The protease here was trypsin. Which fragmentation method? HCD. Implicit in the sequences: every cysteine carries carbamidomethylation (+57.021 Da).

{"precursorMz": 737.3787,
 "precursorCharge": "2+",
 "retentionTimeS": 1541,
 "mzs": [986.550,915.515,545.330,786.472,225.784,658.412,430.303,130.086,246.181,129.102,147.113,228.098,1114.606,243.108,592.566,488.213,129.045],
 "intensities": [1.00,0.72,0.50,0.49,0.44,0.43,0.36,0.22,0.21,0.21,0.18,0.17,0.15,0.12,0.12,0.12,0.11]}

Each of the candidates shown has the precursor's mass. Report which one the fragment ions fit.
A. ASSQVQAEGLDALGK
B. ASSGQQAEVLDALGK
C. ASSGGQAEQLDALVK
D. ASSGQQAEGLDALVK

Option C. Matched b and y ions: 1 for A, 2 for B, 10 for C and 6 for D.

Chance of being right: 99%
Peak identities:
129.10,y1-H2O
130.09,y1-NH3
147.11,y1
228.10,b3-H2O
243.11,internal-GGQ
246.18,y2
430.30,y4
488.21,b6
545.33,y5
658.41,y6
786.47,y7
915.52,y8
986.55,y9
1114.61,y10